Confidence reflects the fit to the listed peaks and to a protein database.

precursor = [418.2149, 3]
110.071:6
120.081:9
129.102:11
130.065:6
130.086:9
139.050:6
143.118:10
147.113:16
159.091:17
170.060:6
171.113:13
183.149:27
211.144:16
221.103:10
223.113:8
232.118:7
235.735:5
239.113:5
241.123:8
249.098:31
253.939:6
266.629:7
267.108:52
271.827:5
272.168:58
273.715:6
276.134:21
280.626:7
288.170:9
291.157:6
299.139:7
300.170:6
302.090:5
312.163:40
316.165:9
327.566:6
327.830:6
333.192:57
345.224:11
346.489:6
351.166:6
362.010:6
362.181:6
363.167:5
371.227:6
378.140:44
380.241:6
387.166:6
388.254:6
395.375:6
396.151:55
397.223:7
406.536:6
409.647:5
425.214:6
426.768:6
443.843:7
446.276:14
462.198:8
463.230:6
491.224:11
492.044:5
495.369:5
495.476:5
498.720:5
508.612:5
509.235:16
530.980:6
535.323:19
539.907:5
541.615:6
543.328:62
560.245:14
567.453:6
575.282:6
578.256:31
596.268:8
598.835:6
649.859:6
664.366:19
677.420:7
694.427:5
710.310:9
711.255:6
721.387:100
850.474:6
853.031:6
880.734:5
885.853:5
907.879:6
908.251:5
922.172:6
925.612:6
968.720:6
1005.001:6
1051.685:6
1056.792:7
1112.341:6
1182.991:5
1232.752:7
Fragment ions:
- 147.11: y1
- 333.19: y2
- 446.28: y3
- 543.33: y4
- 272.17: y4 2+
- 267.11: b2
- 396.15: b3
- 509.24: b4
- 596.27: b5
- 710.31: b6
- 129.10: y1-H2O
- 130.09: y1-NH3
- 316.17: y2-NH3
- 249.10: b2-H2O
- 378.14: b3-H2O
- 491.22: b4-H2O
- 578.26: b5-H2O
- 239.11: a2
- 183.15: PI-CO internal
- 211.14: PI internal
- 300.17: IW internal
- 397.22: PIW internal
- 110.07: H immonium
- 159.09: W immonium
Hits:
1. EHELSNPIWK [near certain]
Mods: none
Calculated mass: 1251.6248 Da
Share of listed intensity explained: 47%
Source protein: glutamate synthase (ferredoxin) (CHLRE_12g514050v5, A0A2K3D3L7)
Residues: 350-359
Observed mass: 1251.623 Da

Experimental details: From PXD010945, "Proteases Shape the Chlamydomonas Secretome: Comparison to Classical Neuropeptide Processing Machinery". The sample was sourced from Chlamydomonas reinhardtii. Sample details: material: soluble secretome of mating gametes; extract: SDS-PAGE gel slice, tryptic digest. Enzyme: trypsin. For these measurements the instrument was Orbitrap Fusion.